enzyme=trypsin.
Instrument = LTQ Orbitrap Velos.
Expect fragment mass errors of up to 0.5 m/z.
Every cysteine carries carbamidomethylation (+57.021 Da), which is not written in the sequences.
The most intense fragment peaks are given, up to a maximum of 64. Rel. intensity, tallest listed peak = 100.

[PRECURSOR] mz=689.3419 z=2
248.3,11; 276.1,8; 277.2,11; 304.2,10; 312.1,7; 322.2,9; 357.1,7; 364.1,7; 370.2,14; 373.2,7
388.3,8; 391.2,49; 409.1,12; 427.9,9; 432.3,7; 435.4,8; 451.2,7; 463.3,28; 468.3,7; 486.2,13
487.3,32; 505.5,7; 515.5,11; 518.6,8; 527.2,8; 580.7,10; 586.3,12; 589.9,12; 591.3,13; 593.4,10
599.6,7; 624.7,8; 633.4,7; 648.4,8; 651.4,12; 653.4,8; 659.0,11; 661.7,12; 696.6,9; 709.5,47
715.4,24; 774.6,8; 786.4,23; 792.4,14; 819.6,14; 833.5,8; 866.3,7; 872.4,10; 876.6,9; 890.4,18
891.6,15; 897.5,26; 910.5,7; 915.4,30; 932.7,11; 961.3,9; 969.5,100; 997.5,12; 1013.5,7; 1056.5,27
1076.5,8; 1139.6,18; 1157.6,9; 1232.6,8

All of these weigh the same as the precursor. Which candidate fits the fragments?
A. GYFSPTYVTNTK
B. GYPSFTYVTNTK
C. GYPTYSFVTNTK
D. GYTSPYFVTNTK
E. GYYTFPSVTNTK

Answer: D

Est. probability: 99%
Fragment assignments:
969.5,y8
391.2,b4-H2O
709.5,y6
915.4,b8
463.3,y4
1056.5,y9
897.5,b8-H2O
409.1,b4
248.3,y2
872.4,y7
322.2,b3
1157.6,y10